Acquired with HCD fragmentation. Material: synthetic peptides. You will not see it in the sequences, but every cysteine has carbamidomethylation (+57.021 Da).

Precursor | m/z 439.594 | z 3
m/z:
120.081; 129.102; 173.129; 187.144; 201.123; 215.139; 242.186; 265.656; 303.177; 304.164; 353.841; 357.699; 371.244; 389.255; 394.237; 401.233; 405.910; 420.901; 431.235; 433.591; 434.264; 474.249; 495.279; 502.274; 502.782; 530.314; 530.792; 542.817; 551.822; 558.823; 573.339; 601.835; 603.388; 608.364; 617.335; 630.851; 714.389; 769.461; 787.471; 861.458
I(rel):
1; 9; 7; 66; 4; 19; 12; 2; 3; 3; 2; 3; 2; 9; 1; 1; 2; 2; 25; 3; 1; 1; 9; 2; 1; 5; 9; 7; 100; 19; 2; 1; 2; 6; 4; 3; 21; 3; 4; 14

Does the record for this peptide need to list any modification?
No modifications to list.

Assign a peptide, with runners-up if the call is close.
TILKFPSVQQR
Chance of being right: 0.99

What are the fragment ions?
F immonium (120.081); a2 (187.144); b2 (215.139); int LK (242.186); y4^2 (265.656); y2 (303.177); y6^2 (357.699); int LKF (389.255); b7^2 (394.237); y10^3 (405.910); y3 (431.235); p-H2O^3 (433.591); y8^2 (495.279); y9-H2O^2 (542.817); y9^2 (551.822); b5 (603.388); y10^2 (608.364); y5 (617.335); y6 (714.389); b7-H2O (769.461); b7 (787.471); y7 (861.458)